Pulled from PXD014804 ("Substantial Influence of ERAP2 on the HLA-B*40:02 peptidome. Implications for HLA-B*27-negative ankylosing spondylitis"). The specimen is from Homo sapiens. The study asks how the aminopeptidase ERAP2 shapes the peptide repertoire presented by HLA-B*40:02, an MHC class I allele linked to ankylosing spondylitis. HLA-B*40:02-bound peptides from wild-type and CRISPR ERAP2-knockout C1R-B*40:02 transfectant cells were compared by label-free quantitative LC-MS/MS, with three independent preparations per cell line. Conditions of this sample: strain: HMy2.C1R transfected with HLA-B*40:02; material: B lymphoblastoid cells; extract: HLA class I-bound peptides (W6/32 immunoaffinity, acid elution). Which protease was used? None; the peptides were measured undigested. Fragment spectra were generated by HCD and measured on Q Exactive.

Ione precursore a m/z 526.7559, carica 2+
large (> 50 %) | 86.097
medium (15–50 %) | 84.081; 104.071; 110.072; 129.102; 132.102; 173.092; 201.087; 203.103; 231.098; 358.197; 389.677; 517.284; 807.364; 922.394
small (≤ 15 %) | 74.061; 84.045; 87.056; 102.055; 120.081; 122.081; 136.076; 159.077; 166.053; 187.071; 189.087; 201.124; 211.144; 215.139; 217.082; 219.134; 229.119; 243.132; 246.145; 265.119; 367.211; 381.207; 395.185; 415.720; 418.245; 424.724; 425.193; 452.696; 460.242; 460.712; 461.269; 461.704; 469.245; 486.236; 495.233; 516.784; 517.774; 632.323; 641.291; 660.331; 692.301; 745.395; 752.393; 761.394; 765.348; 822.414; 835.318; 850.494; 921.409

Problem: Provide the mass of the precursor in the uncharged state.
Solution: 1051.497 Da, which is the difference m/z − 1.00728 multiplied by 2.

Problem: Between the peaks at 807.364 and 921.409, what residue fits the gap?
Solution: Gap 114.045: asparagine (N), residue mass 114.043.

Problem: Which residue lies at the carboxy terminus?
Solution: L/I, that is, leucine or isoleucine.

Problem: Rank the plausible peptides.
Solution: {"TETRATM(+15.99)NL": 0.99}

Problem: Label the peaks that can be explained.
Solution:
m/z 74.06: a_1
m/z 84.05: imm E-H2O
m/z 86.10: imm L/I
m/z 87.06: imm N
m/z 102.06: imm E
m/z 132.10: y_1
m/z 203.10: a_2
m/z 229.12: y_2-NH3
m/z 231.10: b_2
m/z 246.15: y_2
m/z 395.19: b_7-H2O²⁺
m/z 452.70: b_8-NH3²⁺
m/z 660.33: b_6
m/z 807.36: b_7
m/z 822.41: y_7
m/z 921.41: b_8

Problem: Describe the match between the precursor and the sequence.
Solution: The m/z calculates to 526.7557, so the error is +0.4 ppm.

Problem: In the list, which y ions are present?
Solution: y1, y2 and y7.

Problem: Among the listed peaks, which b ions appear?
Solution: b2, b6, b7 and b8.